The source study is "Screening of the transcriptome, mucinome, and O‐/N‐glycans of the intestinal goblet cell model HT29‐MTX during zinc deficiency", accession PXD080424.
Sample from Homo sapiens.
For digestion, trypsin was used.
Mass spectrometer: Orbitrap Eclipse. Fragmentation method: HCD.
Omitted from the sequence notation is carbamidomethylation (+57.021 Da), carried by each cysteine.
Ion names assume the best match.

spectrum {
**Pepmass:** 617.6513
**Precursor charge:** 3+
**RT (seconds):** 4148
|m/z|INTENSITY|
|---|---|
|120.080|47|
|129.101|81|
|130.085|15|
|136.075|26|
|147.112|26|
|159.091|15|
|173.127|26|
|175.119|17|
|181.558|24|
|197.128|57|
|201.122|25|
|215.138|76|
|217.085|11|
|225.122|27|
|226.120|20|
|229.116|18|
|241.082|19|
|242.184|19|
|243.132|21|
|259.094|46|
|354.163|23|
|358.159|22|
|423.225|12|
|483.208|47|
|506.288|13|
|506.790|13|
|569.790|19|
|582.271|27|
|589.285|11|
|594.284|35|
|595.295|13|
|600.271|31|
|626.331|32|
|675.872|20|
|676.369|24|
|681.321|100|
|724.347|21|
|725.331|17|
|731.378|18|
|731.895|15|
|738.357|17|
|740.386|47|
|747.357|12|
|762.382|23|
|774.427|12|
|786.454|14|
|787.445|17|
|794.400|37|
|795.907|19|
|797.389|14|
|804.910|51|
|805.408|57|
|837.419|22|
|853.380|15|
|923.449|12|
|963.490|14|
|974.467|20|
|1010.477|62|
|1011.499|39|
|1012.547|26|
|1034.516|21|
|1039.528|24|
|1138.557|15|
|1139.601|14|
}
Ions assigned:
y(1) +K: 147.112
y(3) +FE: 423.225
y(5) +GN: 594.284
y(6) +S: 681.321
y(7) +L: 794.400
y(8) +E: 923.449
y(9) +S: 1010.477
y(10) +K: 1138.557
y(10)++: 569.790
y(11)++ +L: 626.331
y(12)++ +V: 675.872
y(13)++ +E: 740.386
y(14)++ +E: 804.910
b(2) +EL: 243.132
y(1)-H2O: 129.101
y(1)-NH3: 130.085
y(13)-H2O++: 731.378
y(14)-H2O++: 795.907
b(2)-H2O: 225.122
b(3)-H2O: 354.163
b(4)-H2O: 483.208
b(5)-H2O: 582.271
b(9)-H2O: 1039.528
a(2): 215.138
internal LS-CO: 173.127
internal LS: 201.122
internal EV: 229.116
internal EE-H2O: 241.082
internal LK: 242.184
internal EE: 259.094
internal EEV: 358.159
immonium F: 120.080
y(12)++ 13C: 676.369
y(14)++ 13C: 805.408
Putative IDs:
* ELEEVLKSELSGNFEK (prob. 99%)
Mods: none; Calculated mass: 1849.9309 Da; Mass error: +0.6 ppm; Matched intensity: 66%; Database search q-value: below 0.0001; Taxon: Homo sapiens; Neutral mass: 1849.932 Da